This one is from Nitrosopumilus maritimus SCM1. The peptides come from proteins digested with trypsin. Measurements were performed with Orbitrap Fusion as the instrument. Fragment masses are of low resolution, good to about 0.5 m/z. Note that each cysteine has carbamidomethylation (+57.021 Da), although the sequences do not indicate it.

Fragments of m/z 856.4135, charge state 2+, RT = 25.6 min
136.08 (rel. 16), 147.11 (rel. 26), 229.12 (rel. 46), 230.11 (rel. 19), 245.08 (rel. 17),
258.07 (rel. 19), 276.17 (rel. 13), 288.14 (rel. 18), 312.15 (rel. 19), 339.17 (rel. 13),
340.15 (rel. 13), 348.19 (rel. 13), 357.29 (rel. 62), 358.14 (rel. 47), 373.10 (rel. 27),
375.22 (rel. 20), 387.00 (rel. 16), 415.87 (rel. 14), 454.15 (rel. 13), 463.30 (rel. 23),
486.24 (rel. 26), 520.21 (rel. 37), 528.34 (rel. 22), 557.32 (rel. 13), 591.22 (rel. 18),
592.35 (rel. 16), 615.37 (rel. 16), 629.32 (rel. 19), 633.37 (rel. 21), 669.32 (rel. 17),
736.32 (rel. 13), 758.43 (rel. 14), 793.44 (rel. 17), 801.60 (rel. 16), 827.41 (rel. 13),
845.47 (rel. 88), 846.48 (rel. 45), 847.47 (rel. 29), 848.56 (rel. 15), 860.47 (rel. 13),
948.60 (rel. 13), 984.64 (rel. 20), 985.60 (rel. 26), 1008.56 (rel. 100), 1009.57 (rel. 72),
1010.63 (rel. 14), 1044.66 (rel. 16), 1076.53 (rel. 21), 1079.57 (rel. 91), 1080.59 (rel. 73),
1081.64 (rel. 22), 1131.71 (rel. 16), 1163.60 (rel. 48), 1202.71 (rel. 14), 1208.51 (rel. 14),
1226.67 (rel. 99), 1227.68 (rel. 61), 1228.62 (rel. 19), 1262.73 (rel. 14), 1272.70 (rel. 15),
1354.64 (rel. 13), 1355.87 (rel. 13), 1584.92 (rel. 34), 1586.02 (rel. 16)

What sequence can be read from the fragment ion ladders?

The precursor ion (m/z 856.4135, charge 2+) has a neutral mass of 1710.812 Da.

The y series is read from the C-terminus and starts from water plus a proton (19.018):
y1 147.11: +128.09 = K/Q
y3 357.29: +210.18 = a gap, perhaps L/I + P
y5 528.34: +171.05 = a gap, perhaps G + N
y6 629.32: +100.98 = T
y7 758.43: +129.11 = E
y8 845.47: +87.04 = S
y9 1008.56: +163.09 = Y
y10 1079.57: +71.01 = A
y11 1226.67: +147.10 = F
y12 1354.64: +127.97 = K/Q
Interval from the last y ion to the full peptide (MH+): 357.18 = residues left unassigned

b series | from N-terminus | start H+ (1.007):
b2 229.12: +228.11 = a gap, perhaps D + L/I, or E + V, or M + P, or N + N
b4 486.24: +257.12 = a gap, perhaps A + W, or C(+57.02) + P, or E + K/Q, or R + T
b5 633.37: +147.13 = F

From b 229.12, y 1354.64 and the neutral mass: 129.07 = E

Together the steps give <gap 228.11>E(K/Q)FAYSET<gap 171.05><gap 210.18>(K/Q), with each open stretch written as its mass.

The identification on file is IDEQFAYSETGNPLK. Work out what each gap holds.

228.11 = ID (calculated 228.111)
171.05 = GN (calculated 171.064)
210.18 = PL (calculated 210.137)
Peptide mass: 1710.810 Da (calculated).

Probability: 99%
Annotation: 1008.56 y9 | 1226.67 y11 | 1079.57 y10 | 845.47 y8 | 1080.59 y10 isotope | 1009.57 y9 isotope | 357.29 y3 | 1227.68 y11 isotope | 229.12 b2 | 846.48 y8 isotope | 147.11 y1 | 486.24 b4 | 528.34 y5 | 633.37 b5 | 629.32 y6 | 615.37 b5-H2O | 136.08 imm(Y) | 758.43 y7 | 1354.64 y12 | 827.41 y8-H2O